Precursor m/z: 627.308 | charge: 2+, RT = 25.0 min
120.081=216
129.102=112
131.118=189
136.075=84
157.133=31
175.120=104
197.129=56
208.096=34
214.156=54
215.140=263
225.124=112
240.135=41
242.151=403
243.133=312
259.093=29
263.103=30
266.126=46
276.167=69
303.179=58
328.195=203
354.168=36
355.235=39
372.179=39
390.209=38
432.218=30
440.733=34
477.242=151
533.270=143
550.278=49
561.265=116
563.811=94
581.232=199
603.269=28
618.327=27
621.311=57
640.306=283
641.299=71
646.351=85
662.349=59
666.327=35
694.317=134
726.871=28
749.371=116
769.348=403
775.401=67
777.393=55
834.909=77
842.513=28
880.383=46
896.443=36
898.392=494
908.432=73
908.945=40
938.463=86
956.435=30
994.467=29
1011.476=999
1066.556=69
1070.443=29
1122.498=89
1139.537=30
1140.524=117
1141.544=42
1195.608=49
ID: IQLEEYSNTR with an M+1 precursor
Probability correct: 0.90
Mods: none | Molecular formula: C53H85N15O20 | Theoretical neutral mass: 1251.6095 Da | Neutral mass: 1252.601 Da (M+1 peak)
Peak identities: 1011.476 -> y8, 898.392 -> y7, 769.348 -> y6, 242.151 -> b2, 243.133 -> LE internal, 640.306 -> y5, 215.140 -> LE-CO internal, 477.242 -> y4, 561.265 -> y9-H2O 2+, 225.124 -> b2-NH3, 175.120 -> y1, 1122.498 -> y9-NH3, 136.075 -> immonium Y, 276.167 -> y2, 214.156 -> a2, 880.383 -> y7-H2O, 355.235 -> b3, 372.179 -> LEE internal, 390.209 -> y3, 354.168 -> LEE-H2O internal, 1139.537 -> y9, 259.093 -> EE internal

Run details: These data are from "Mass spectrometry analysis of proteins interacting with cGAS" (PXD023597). Species: Homo sapiens. Conditions of this sample: strain: HEK293A; material: cell lysate immunoprecipitate; extract: S-protein agarose pull-down, SDS-PAGE gel slices, trypsin digest. The digesting enzyme was trypsin. Acquisition: HCD on LTQ Orbitrap Elite.